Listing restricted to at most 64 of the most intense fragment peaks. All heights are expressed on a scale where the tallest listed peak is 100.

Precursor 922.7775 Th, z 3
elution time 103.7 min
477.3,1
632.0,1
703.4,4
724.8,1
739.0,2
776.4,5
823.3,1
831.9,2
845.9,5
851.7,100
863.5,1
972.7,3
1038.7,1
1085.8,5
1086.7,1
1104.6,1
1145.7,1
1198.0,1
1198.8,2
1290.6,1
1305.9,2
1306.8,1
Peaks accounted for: 477.3 y2 +TK(+229.16), 703.4 y4 +PE, 863.5 y5 +C(+57.02), 1290.6 y9, 972.7 y15++, 1085.8 y17++ +PE, 776.4 y18+++ +R, 851.7 y20+++ +PE, 823.3 b7
Putative IDs:
  (+42.01)-GDPERPEAARPEEGEQLC(+57.02)PETK(+229.16)	strong, 90%
Intensity explained: 85%
Bonds covered: 8 of 21
Protein match: ribonucleoside-diphosphate reductase (Rrm2b, D4ADQ1)
Protein's organism: Rattus norvegicus
Order not shown by the fragments: G1-D2, P3-E4, P6-E7, A8-E13, G14-L17, P19-E20, T21-K22

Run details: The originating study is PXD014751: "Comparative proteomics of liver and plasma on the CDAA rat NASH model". The sample is from Rattus norvegicus. Experimental condition: strain: Han Wistar (RjHan:WI); time: 12 weeks on diet; diet: CDAA and CSAA animals mixed in one TMT plex. The peptides result from digestion with trypsin. Peptides were fragmented with CID and the spectra were recorded on Orbitrap Fusion Lumos. MS2 resolution: low (0.5 m/z tolerance).